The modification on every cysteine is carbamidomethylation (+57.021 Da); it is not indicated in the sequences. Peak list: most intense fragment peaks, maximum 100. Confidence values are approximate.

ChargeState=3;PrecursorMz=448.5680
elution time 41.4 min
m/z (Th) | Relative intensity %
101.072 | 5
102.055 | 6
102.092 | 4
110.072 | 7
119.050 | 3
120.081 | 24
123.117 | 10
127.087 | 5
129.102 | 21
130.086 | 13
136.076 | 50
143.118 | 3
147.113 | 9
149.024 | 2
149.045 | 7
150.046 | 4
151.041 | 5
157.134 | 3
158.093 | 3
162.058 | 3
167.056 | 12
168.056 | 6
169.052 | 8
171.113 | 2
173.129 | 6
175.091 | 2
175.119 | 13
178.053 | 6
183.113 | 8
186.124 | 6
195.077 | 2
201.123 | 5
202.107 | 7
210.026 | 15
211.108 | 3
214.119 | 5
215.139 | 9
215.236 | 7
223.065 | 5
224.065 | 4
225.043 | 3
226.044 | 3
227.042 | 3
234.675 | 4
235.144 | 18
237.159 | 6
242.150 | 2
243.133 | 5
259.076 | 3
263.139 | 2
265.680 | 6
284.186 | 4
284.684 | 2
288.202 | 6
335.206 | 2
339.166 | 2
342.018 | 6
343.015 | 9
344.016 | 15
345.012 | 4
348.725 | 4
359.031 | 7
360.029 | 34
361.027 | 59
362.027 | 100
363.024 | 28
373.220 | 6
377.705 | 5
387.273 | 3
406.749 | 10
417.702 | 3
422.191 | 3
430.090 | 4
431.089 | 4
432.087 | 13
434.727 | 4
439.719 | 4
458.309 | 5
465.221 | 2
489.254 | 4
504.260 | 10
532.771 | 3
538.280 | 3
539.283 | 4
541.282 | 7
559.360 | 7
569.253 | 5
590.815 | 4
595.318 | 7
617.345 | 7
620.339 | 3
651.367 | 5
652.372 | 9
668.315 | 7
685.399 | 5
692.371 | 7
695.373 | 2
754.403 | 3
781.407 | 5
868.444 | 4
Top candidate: YVNVNHIMPTR, high, 99%
PTMs: none
Molecular formula: C59H94N18O16S
Theoretical neutral mass: 1342.6816 Da
Share of listed intensity explained: 17%
Bonds covered: 8 of 10
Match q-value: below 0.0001
Protein match: 60S ribosomal protein L27 (Esi_0016_0132, D7FLL5)
Position in protein: 93-103
Residues the ladder does not order: N3-V4, P9-T10
Peak assignments: 110.072 (imm(H)); 136.076 (imm(Y)); 158.093 (y1-NH3); 175.119 (y1); 235.144 (a2); 263.139 (b2); 373.220 (y3); 377.705 (y6 2+); 434.727 (y7 2+); 504.260 (y4); 532.771 (y9-NH3 2+); 541.282 (y9 2+); 590.815 (y10 2+); 617.345 (y5); 754.403 (y6); 868.444 (y7)

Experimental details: Source species: Ectocarpus siliculosus. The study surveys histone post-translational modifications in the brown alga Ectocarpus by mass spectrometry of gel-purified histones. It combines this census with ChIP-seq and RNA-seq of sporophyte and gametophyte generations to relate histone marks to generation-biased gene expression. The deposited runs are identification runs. Conditions of this sample: strain: Ec32; material: histones from isolated nuclei; extract: acid-extracted histones, SDS-PAGE gel band, protease digest. Peptides were generated by digestion with trypsin. MS2 spectra: HCD, acquired on Q Exactive HF-X.